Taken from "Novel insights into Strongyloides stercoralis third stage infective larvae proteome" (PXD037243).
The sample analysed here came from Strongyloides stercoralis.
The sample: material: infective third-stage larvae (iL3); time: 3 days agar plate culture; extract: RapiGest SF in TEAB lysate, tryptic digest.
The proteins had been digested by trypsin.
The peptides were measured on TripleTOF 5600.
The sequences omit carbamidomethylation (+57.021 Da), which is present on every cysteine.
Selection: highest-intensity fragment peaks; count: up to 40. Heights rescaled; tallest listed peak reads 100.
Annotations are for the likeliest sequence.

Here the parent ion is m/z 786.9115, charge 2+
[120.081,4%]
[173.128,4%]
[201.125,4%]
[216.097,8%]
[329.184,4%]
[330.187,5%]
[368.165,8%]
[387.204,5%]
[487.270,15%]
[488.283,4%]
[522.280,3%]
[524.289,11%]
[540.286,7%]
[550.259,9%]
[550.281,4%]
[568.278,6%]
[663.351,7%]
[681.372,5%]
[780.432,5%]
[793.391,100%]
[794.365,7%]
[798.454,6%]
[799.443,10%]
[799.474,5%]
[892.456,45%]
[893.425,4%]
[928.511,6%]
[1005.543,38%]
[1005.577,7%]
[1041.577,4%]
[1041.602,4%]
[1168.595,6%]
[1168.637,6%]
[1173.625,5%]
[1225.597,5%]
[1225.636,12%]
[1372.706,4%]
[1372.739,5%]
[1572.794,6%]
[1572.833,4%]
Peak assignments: y4 = 524.29, y7 +PGD = 793.39, y8 +V = 892.46, y9 +I = 1005.54, y10 +Y = 1168.60, y11 +G = 1225.64, y12 +F = 1372.71, b2 +SI = 201.13, b5 +FGY = 568.28, b6 +I = 681.37, b7 +V = 780.43, b3-18 = 330.19, b4-18 = 387.20, b5-18 = 550.26, b6-18 = 663.35, a2 = 173.13, a5 = 540.29, FGY internal = 368.17, F immonium = 120.08
Suggested sequence: SIFGYIVPGDYVSR 99%
PTMs: none
Matched intensity: 70%
Bonds covered: 7 of 13
Protein match: ATP synthase subunit (A0A0K0DW52)
Location: 101-114
Taxon: Strongyloides stercoralis